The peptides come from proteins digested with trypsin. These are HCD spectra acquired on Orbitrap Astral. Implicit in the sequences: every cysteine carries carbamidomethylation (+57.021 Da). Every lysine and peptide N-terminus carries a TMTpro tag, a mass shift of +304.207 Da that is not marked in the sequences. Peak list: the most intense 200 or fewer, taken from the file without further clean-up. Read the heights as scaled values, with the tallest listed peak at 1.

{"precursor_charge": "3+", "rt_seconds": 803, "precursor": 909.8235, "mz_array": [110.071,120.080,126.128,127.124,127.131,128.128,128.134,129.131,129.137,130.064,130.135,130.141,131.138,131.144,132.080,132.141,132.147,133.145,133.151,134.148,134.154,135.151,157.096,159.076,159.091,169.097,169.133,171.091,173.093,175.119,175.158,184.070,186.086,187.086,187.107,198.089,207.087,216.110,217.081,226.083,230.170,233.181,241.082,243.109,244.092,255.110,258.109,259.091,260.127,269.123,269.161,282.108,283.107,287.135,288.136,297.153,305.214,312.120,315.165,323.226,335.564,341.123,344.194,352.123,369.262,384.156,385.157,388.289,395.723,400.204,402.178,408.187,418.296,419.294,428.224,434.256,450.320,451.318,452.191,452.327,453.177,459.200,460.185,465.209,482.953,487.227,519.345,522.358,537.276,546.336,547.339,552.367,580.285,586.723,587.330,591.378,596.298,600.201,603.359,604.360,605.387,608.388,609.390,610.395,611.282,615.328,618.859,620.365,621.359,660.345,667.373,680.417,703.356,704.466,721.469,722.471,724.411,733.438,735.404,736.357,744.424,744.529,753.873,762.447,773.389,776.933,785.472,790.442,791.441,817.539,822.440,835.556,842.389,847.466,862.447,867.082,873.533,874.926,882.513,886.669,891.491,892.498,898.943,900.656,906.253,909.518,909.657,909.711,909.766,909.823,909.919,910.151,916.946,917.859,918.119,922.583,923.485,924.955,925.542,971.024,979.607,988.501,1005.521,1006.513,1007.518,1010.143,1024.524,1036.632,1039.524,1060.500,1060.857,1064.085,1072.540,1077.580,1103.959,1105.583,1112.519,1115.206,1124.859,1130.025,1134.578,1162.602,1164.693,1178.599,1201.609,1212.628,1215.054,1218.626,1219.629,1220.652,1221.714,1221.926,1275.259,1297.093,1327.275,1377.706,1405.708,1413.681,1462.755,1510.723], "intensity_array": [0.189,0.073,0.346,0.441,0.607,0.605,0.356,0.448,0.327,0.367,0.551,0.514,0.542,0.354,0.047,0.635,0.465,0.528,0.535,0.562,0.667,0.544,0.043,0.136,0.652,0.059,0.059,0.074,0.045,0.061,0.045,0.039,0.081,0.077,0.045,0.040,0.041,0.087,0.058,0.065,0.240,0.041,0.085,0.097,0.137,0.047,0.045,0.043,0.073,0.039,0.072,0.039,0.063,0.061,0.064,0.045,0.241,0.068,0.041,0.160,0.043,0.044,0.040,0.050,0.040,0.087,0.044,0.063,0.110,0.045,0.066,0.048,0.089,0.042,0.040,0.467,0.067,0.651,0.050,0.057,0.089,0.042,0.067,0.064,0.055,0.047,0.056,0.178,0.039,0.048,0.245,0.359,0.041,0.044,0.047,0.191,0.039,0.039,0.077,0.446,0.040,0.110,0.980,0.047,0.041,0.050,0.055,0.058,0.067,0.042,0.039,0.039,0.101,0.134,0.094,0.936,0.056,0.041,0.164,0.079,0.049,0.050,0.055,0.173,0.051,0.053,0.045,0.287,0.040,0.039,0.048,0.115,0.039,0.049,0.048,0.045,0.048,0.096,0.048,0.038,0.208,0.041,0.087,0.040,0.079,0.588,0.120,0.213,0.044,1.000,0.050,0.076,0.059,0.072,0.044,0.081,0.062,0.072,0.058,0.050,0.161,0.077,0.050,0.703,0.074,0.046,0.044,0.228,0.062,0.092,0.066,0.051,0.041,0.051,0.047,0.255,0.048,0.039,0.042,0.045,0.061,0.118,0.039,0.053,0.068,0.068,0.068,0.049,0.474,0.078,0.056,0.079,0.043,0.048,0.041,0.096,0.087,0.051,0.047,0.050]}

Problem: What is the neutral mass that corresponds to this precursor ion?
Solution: Neutral mass = 3 × (m/z − 1.00728) = 2726.449 Da.

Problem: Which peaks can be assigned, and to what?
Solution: 451.318 is y1; 552.367 is y2; 609.390 is y3; 722.471 is y4; 835.556 is y5; 922.583 is y6; 979.607 is y7; 1036.632 is y8; 1164.693 is y9; 1221.714 is y10; 434.256 is b1; 547.339 is b2; 604.360 is b3; 790.442 is b4; 891.491 is b5; 1006.513 is b6; 1105.583 is b7; 1162.602 is b8; 1219.629 is b9; 1405.708 is b10; 591.378 is y3-H2O; 704.466 is y4-H2O; 817.539 is y5-H2O; 988.501 is b6-H2O; 1201.609 is b9-H2O; 519.345 is a2; 762.447 is a4; 1377.706 is a10; 909.823 is p+++; 157.096 is VG internal; 159.076 is TG internal; 186.086 is GQ internal; 217.081 is TD internal; 243.109 is GQG internal; 269.123 is TGQ-H2O internal; 287.135 is TGQ internal; 288.136 is WT internal; 315.165 is GGSI internal; 402.178 is GGWT internal; 460.185 is GWTD internal; 159.091 is immonium W; 305.214 is tag ion; 126.128 is tag reporter; 127.124 is tag reporter; 127.131 is tag reporter; 128.128 is tag reporter; 128.134 is tag reporter; 129.131 is tag reporter; 129.137 is tag reporter; 130.135 is tag reporter; 130.141 is tag reporter; 131.138 is tag reporter; 131.144 is tag reporter; 132.141 is tag reporter; 132.147 is tag reporter; 133.145 is tag reporter; 133.151 is tag reporter; 134.148 is tag reporter; 134.154 is tag reporter; 135.151 is tag reporter; 610.395 is y3 isotope; 791.441 is b4 isotope; 892.498 is b5 isotope; 910.151 is p+++ isotope; 1007.518 is b6 isotope

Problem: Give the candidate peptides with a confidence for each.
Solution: EIGWTDVGGWTGQGGSILGTK
Estimated confidence: 0.99

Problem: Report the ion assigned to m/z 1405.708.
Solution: Ion: b10. m/z: 1405.708. Corresponds to the first 10 residues (EIGWTDVGGW), charge 1+.

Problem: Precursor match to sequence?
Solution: The error is -1.4 ppm relative to the theoretical m/z of 909.8248.

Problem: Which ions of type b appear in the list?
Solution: b1, b2, b3, b4, b5, b6, b7, b8, b9 and b10.

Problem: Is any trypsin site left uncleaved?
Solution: Zero.